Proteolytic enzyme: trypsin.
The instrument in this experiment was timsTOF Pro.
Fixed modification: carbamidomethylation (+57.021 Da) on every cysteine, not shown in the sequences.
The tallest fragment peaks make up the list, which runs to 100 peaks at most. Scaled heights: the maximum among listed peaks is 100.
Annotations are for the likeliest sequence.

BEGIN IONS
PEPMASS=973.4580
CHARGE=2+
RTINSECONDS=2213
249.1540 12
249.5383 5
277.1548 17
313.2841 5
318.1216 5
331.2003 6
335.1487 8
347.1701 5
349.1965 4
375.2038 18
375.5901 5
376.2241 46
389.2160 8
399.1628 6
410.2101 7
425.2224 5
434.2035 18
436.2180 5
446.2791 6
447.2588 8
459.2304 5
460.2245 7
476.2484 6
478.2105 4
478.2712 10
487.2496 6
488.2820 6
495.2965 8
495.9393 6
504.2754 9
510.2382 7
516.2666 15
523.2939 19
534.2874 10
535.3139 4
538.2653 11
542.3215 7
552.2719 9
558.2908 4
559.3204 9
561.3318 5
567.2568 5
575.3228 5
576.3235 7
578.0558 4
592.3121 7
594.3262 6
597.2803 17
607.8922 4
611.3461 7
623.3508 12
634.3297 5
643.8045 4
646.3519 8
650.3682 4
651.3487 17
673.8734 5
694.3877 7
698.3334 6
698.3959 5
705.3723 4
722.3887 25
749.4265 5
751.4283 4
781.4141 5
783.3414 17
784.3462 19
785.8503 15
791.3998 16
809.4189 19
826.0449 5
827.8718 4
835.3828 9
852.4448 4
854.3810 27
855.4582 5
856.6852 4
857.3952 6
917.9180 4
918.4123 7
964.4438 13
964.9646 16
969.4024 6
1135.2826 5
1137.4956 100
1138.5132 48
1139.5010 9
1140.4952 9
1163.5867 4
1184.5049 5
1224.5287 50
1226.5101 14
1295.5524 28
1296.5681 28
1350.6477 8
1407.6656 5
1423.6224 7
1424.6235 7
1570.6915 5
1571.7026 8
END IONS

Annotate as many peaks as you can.
335.1487 → y2
597.2803 → y4
783.3414 → y6
854.3810 → y7
969.4024 → y8
1137.4956 → y10
1224.5287 → y11
1423.6224 → y13
1570.6915 → y14
785.8503 → y14^2
835.3828 → y15^2
277.1548 → b2
376.2241 → b3
523.2939 → b4
651.3487 → b5
722.3887 → b6
809.4189 → b7
318.1216 → y2-17
791.3998 → b7-18
495.2965 → a4
623.3508 → a5
694.3877 → a6
964.4438 → p-18^2
347.1701 → internal FQA
375.2038 → internal VFQ
434.2035 → internal FQAS
538.2653 → internal YVFQ
1424.6235 → y13 iso1
1571.7026 → y14 iso1

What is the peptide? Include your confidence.
1. LYVFQASPADAGEYVCR	99%

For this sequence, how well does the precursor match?
The m/z should be 973.4593 in theory, so the error is -1.3 ppm.

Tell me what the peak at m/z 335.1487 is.
It is y2 at m/z 335.1487: the last 2 residues (CR), charge 1+.

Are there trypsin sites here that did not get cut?
None.

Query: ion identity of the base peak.
m/z 1137.4956 is due to y10, that is, the last 10 residues (PADAGEYVCR), charge 1+.